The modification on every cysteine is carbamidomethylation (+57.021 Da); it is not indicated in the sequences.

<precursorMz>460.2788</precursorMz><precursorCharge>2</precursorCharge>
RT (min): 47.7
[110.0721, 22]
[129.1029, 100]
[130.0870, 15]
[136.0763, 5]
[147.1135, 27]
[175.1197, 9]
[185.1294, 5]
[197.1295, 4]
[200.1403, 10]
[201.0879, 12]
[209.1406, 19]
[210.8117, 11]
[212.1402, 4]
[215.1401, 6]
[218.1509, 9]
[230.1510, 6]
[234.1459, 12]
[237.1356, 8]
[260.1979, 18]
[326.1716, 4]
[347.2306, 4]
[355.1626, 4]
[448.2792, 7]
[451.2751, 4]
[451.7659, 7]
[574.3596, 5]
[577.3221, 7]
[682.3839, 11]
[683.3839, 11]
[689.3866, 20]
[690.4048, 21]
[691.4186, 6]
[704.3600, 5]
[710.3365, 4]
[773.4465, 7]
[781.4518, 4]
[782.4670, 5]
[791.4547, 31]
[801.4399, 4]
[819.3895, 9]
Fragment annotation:
147.1135,y1 +K
234.1459,y2 +S
347.2306,y3 +L
448.2792,y4 +T
577.3221,y5 +E
690.4048,y6 +L
791.4547,y7 +T
230.1510,b2 +KT
773.4465,b7
129.1029,y1-H2O
130.0870,y1-NH3
212.1402,b2-H2O
451.2751,precursor-H2O++
451.7659,precursor-NH3++
Possible identities:
* KTLETLSK: 0.99
Mods: none
Molecular formula: C40H74N10O14
Calculated mass: 918.5386 Da
Error: +4.8 ppm
Matched intensity: 52%
Backbone bonds with an ion: 7 of 7
Observed mass: 918.543 Da
Residues whose order the peaks leave open: none

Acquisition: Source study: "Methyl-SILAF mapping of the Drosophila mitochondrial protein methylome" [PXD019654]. Origin (species): Drosophila melanogaster. Digestion enzyme: trypsin. Fragmentation technique: HCD.